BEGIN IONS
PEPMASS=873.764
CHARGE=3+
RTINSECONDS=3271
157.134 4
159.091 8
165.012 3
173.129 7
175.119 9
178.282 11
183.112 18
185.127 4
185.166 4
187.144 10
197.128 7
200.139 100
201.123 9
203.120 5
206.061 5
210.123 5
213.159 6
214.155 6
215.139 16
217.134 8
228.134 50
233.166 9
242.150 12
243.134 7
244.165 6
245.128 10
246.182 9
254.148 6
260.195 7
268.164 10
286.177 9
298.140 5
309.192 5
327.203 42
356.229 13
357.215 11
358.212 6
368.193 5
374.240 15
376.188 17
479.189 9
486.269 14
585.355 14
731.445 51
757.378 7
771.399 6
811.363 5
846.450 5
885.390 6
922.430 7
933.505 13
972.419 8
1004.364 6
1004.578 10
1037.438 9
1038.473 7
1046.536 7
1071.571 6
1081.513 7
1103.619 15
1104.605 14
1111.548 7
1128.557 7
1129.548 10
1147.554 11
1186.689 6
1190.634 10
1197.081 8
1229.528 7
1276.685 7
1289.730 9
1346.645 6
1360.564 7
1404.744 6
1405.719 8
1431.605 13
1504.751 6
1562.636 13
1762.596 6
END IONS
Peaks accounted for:
246.182,y2 +VK
374.240,y3 +Q
244.165,y4^2 +I
731.445,y6 +PF
933.505,y8 +SD
1103.619,y10 +GI
1190.634,y11 +S
1289.730,y12 +V
1404.744,y13 +D
771.399,y14^2 +H
1081.513,y20^2
228.134,b2 +NL
327.203,b3 +V
356.229,y3-H2O
357.215,y3-NH3
210.123,b2-H2O
309.192,b3-H2O
200.139,a2
173.129,IS-CO internal
183.112,IS-H2O internal
185.166,LV-CO internal
201.123,IS internal
213.159,LV internal
214.155,IQ-CO internal
217.134,PF-CO internal
242.150,IQ internal
245.128,PF internal
358.212,PFI internal
479.189,PEHD internal
486.269,PFIQ internal
Sequences that fit:
#1 NLVMSGYSPEHDVSGISDPFIQVK - 0.99
Modifications: none; Matched intensity: 55%; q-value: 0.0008; Measured neutral mass: 2618.270 Da; Order taken from the database: N1-L2, S5-E10, G15-I16, S17-D18, P19-F20, V23-K24

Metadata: Experimental condition: organism: Dichocoenia stokesii; material: coral nubbin (tissue with skeleton). For digestion, trypsin was used. Spectrometer: Orbitrap Fusion Lumos.